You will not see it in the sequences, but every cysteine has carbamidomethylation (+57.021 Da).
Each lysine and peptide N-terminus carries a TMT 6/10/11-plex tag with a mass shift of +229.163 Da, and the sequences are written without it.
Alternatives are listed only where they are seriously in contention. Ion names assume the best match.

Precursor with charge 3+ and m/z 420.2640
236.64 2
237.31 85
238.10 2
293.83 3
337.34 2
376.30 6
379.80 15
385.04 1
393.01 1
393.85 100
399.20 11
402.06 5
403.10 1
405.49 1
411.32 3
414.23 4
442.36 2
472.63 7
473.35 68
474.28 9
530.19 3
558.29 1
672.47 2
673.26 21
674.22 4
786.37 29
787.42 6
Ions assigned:
376.30,y1 +K
473.35,y2 +P
237.31,y2++
293.83,y3++ +I
402.06,y5++ +TD
558.29,b3 +NIT
673.26,b4 +D
337.34,b4++
786.37,b5 +I
393.85,b5++
442.36,b6++ +P
530.19,a3
474.28,y2 13C
674.22,b4 13C
787.42,b5 13C
ID: NITDIPK
Conf.: secure
Mods: only the fixed ones | Formula: C51[13C]8H101N11[15N]2O16 | Mass error: +0.3 ppm | Share of listed intensity explained: 87% | Bonds covered: 5 of 6 | Measured neutral mass: 1257.770 Da

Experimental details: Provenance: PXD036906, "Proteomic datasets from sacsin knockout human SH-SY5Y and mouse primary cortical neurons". The biological material was derived from Mus musculus. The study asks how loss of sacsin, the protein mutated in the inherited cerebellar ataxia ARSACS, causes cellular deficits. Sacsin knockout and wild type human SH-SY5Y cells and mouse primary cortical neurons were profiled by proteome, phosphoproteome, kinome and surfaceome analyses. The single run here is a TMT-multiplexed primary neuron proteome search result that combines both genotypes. Proteins were digested with trypsin. These are CID spectra. Fragments were measured at unit resolution, so match them within 0.5 m/z.